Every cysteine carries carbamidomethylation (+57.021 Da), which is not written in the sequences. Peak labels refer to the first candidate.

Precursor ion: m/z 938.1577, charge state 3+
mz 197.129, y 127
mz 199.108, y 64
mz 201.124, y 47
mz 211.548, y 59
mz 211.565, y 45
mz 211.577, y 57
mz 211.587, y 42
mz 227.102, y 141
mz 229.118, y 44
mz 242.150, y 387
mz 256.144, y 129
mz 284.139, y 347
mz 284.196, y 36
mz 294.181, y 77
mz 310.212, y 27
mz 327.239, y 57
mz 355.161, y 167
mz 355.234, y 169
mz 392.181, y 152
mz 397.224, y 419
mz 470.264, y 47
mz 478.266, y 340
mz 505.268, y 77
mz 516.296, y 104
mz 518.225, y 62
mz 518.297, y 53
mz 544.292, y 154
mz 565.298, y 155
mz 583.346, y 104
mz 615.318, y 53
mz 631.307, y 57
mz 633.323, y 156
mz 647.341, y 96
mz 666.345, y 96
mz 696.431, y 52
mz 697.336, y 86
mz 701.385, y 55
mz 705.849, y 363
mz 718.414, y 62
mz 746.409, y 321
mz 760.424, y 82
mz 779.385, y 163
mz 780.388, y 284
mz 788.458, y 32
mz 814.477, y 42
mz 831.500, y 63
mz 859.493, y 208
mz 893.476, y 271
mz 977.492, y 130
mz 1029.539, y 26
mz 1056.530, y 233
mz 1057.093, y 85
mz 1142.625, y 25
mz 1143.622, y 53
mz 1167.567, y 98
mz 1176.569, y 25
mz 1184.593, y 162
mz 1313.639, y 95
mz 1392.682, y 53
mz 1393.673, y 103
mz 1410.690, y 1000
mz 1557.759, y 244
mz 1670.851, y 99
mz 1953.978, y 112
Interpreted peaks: 294.18: y2 +FK | 478.27: y4 +PS | 565.30: y5 +S | 666.35: y6 +T | 780.39: y7 +N | 893.48: y8 +L | 1056.53: y9 +Y | 1184.59: y10 +Q | 1313.64: y11 +E | 1410.69: y12 +P | 705.85: y12 2+ | 1557.76: y13 +F | 779.39: y13 2+ | 1670.85: y14 +L | 1953.98: y16 +PW | 977.49: y16 2+ | 242.15: b3 +AAV | 355.23: b4 +L | 518.30: b5 +Y | 633.32: b6 +D | 746.41: b7 +L | 859.49: b8 +I | 1142.63: b10 +PW | 1167.57: y10-NH3 | 1392.68: y12-H2O | 1393.67: y12-NH3 | 697.34: y12-NH3 2+ | 615.32: b6-H2O | 327.24: a4 | 718.41: a7 | 831.50: a8 | 199.11: internal-PE-CO | 201.12: internal-DL-CO | 227.10: internal-PE | 229.12: internal-DL | 256.14: internal-PW-CO | 284.14: internal-PW | 284.20: internal-AVL | 355.16: internal-PEQ | 392.18: internal-LYD | 397.22: internal-IPW | 505.27: internal-LYDL | 518.23: internal-PEQY | 544.29: internal-PWLF | 631.31: internal-PEQYL
Suggested sequence: AAVLYDLIPWLFPEQYLNTSPSFK, 99%
Mods: none
Elemental formula: C137H198N28O36
Explained intensity: 87%
Taxon: Cupriavidus necator
Stretches of unproven order: A1-V3, P9-W10, P21-S22, F23-K24

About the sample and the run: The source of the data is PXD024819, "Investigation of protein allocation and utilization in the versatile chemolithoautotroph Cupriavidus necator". Taxonomy: Cupriavidus necator H16. Sample conditions: strain: H16 (DSM 428); genome: GCA_000009285.2; material: whole cells; setting: chemostat steady state; medium: minimal medium, ammonium limitation (fructose carbon source); dilution rate: 0.25 per hour. Proteins were cut into peptides with trypsin. MS2 spectra: HCD, acquired on Q Exactive HF.